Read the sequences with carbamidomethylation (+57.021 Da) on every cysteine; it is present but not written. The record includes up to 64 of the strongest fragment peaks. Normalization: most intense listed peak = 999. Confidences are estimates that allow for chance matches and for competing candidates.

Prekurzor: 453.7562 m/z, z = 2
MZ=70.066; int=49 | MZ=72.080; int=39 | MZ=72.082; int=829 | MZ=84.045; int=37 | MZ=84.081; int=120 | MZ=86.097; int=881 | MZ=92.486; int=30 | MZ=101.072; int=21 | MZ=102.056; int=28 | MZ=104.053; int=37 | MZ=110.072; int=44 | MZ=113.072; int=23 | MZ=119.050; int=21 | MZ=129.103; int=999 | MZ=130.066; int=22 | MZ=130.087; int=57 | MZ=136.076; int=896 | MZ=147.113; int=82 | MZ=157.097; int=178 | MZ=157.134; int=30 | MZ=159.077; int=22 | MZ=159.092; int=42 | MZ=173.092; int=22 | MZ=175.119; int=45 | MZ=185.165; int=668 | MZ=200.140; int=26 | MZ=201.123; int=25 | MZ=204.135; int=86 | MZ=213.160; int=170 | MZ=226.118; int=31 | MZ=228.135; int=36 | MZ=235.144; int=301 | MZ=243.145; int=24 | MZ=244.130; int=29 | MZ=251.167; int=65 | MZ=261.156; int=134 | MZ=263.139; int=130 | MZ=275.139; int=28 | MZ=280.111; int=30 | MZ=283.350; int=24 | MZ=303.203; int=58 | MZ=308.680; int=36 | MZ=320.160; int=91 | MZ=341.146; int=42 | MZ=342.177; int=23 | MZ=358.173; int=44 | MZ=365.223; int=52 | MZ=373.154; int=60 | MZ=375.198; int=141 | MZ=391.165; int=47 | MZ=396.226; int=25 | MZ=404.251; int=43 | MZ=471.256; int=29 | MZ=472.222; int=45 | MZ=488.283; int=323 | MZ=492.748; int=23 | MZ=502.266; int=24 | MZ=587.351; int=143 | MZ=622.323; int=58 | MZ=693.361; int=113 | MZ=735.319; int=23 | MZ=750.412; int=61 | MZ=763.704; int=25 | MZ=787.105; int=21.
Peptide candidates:
#1 GVYVLNNK (firm)
Calculated mass: 905.4971 Da
Error: +0.9 ppm
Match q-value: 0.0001
From protein: Complement component c3-2 (C3, F8R8R1)
Residues: 591-598
Observed mass: 905.498 Da
Residues whose order the peaks leave open: G1-V2
Peak assignments:
m/z 72.082: V immonium
m/z 84.081: K-NH3 immonium
m/z 86.097: L/I immonium
m/z 129.103: a2+
m/z 130.087: y1-NH3+
m/z 136.076: Y immonium
m/z 147.113: y1+
m/z 157.097: b2+
m/z 185.165: VL-CO internal
m/z 200.140: LN-CO internal
m/z 213.160: VL internal
m/z 228.135: LN internal
m/z 235.144: VY-CO internal
m/z 243.145: y2-H2O+
m/z 244.130: y2-NH3+
m/z 261.156: y2+
m/z 263.139: VY internal
m/z 320.160: b3+
m/z 342.177: LNN internal
m/z 358.173: y3-NH3+
m/z 375.198: y3+
m/z 471.256: y4-NH3+
m/z 488.283: y4+
m/z 587.351: y5+
m/z 750.412: y6+

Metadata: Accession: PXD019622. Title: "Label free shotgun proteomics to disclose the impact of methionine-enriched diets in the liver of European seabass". The sample comes from Dicentrarchus labrax. Experimental condition: material: liver; time: 85 days of feeding. The digesting enzyme was trypsin. For these measurements the instrument was Q Exactive.